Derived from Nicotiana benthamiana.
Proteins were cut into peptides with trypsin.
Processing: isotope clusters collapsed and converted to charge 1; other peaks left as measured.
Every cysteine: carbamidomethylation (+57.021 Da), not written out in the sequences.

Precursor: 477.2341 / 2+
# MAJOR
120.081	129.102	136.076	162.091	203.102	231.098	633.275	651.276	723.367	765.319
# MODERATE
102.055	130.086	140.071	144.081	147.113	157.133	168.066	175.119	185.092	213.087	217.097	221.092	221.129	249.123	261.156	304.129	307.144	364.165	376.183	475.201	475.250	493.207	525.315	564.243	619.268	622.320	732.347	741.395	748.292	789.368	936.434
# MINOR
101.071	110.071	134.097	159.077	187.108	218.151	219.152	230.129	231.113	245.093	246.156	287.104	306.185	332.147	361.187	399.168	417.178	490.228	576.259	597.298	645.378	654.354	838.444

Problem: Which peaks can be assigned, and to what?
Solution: 723.367 [y6] | 203.102 [a2] | 129.102 [y1-18] | 231.098 [b2] | 120.081 [immonium F] | 147.113 [y1] | 261.156 [y2] | 376.183 [y3] | 475.250 [y4] | 622.320 [y5] | 130.086 [y1-17] | 102.055 [immonium E] | 213.087 [b2-18] | 332.147 [b3]

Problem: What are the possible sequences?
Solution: TETFVDNK (0.99)

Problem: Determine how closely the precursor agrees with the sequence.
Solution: By calculation the m/z is 477.2324, which means an error of +3.6 ppm.

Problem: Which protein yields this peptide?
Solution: T-complex protein 1 subunit delta (LOC104243665, A0A1U7Y5F3, Nicotiana sylvestris), residues 18 to 25; it is shared, with other genes numbering 1.

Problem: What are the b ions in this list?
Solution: b2 and b3.